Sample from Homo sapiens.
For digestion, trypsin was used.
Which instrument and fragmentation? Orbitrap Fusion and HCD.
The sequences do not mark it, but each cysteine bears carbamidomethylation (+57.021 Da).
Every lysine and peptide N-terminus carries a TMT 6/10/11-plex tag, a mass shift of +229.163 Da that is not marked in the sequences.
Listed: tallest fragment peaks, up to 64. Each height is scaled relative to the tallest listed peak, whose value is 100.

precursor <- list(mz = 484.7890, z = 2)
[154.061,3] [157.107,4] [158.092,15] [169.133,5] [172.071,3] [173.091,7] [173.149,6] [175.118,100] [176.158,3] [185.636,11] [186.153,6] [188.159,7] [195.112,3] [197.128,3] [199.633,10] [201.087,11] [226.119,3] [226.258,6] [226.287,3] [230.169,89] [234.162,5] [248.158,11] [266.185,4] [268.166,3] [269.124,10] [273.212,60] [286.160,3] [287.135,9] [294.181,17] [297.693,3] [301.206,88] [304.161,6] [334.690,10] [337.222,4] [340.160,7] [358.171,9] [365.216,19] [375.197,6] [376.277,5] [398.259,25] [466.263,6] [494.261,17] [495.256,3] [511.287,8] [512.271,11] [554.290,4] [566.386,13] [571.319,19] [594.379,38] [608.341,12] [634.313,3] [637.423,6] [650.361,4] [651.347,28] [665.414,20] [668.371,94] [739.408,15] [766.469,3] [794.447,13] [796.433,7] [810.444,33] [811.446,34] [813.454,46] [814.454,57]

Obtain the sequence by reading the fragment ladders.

A neutral mass of 967.563 Da follows from the precursor at m/z 484.7890 with charge 2+.

The y series is read from the C-terminus and starts from water plus a proton (19.018):
y1 175.118: +156.100 = R
y2 304.161: +129.043 = E
y3 375.197: +71.036 = A
y5 571.319: +196.122 = a gap that fits P + V (order open)
y6 668.371: +97.052 = P
Beyond the last y ion, up to the whole peptide (MH+): 300.20 = A with the terminal +229.16

Take a proton (1.007) as the start and read the b series from the N-terminus:
b1 301.206: +300.199 = A with the terminal +229.16
b2 398.259: +97.053 = P
b4 594.379: +196.120 = a gap that fits P + V (order open)
b5 665.414: +71.035 = A
Last b ion to whole peptide (MH+, less water): 285.15 = a gap that fits E + R, or V + W (order open)

These steps get as far as AP[gap 196.120]AER, leaving the gaps open.

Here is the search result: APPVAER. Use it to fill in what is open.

PV weighs 196.121, for the gap of 196.120.
Peptide mass: 967.565 Da (calculated).

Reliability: 98%
Fragment annotation:
  157.107 y1-H2O
  158.092 y1-NH3
  169.133 internal-PV-CO
  173.091 internal-AE-CO
  175.118 y1
  195.112 internal-PP
  197.128 internal-PV
  201.087 internal-AE
  230.169 cleaved tag
  268.166 internal-PVA
  273.212 a1
  286.160 y5 2+
  287.135 y2-NH3
  294.181 internal-PPV
  301.206 b1
  304.161 y2
  334.690 y6 2+
  358.171 y3-NH3
  365.216 internal-PPVA
  375.197 y3
  398.259 b2
  494.261 internal-PPVAE
  554.290 y5-NH3
  566.386 a4
  571.319 y5
  594.379 b4
  637.423 a5
  650.361 y6-H2O
  651.347 y6-NH3
  665.414 b5
  668.371 y6